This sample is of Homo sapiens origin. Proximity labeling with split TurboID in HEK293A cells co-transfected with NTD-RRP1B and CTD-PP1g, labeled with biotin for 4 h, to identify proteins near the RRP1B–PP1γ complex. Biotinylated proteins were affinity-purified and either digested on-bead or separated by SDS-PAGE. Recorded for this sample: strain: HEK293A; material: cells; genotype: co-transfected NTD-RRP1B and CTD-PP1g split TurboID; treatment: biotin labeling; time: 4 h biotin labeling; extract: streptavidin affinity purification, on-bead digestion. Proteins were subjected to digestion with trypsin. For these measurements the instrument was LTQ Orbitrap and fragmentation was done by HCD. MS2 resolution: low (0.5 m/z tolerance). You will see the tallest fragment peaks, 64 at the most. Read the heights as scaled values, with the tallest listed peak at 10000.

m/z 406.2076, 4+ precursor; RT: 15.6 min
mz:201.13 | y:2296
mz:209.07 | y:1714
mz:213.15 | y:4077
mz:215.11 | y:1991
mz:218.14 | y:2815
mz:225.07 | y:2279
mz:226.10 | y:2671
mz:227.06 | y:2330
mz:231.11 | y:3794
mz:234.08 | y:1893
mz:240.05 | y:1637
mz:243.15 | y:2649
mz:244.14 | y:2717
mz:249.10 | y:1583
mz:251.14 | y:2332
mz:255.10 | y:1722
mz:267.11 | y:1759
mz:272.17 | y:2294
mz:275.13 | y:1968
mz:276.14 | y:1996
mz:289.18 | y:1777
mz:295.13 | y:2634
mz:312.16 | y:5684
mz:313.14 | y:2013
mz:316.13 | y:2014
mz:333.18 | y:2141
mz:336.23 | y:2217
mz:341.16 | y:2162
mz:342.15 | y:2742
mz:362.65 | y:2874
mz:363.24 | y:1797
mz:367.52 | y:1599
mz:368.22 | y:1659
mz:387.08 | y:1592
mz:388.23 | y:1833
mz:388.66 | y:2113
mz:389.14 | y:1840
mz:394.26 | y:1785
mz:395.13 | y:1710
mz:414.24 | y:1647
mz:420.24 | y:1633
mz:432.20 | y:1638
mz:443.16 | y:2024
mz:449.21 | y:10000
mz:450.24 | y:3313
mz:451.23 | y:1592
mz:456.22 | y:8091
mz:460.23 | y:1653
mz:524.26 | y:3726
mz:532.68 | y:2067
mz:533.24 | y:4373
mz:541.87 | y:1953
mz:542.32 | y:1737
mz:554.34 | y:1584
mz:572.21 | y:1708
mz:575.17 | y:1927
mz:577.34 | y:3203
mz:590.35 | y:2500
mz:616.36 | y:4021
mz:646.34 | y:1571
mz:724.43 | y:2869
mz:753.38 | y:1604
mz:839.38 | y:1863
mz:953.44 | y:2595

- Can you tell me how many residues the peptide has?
  Number of residues: 13.

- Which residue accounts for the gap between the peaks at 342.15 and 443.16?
  A residue mass of 101.05, that of threonine (T), matches the observed gap of 101.01.

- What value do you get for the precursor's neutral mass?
  It is 1620.801 Da, since (m/z − 1.00728) × 4 gives that value.

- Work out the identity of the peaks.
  {"213.15": "b2", "289.18": "y4(2+)", "295.13": "y2-NH3", "312.16": "y2", "342.15": "b3", "420.24": "y6(2+)", "432.20": "y3-NH3", "443.16": "b4", "449.21": "y3", "450.24": "y3+i", "541.87": "y8(2+)", "577.34": "y4", "590.35": "y9(2+)", "724.43": "y5", "839.38": "y6", "953.44": "y7"}

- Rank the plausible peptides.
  {"VIETPENDFKHHR": "99%"}

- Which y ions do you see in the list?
  y2, y3, y4, y5, y6, y7, y8 and y9.

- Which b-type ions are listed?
  b2, b3 and b4.